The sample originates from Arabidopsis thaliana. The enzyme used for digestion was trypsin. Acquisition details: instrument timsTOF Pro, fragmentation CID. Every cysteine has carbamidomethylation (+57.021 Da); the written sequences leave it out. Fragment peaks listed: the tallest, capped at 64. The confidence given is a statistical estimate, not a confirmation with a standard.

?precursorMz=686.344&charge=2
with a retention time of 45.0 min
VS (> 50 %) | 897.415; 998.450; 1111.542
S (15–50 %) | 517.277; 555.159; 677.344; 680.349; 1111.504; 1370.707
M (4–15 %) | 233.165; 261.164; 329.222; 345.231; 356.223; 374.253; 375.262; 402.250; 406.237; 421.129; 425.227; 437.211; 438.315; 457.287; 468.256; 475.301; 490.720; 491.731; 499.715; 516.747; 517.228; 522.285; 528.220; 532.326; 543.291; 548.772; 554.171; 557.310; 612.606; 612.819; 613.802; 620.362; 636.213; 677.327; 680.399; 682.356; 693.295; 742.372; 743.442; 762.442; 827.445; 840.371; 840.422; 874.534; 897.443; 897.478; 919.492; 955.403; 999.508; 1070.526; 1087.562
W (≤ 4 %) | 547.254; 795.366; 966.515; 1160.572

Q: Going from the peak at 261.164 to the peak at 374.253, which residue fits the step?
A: Gap: 113.089 | Match: leucine or isoleucine (L/I) | Residue mass: 113.084

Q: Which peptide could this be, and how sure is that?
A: {"FILTGCYDGLGR": "99%"}

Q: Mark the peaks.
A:
233.165 a2
261.164 b2
345.231 y3
374.253 b3
402.250 y4
457.287 b4-H2O
475.301 b4
490.720 y9-H2O++
499.715 y9++
517.277 y5
532.326 b5
547.254 y10-H2O++
612.819 y11++
677.327 prec-H2O++
680.349 y6
840.371 y7
897.415 y8
998.450 y9
1111.504 y10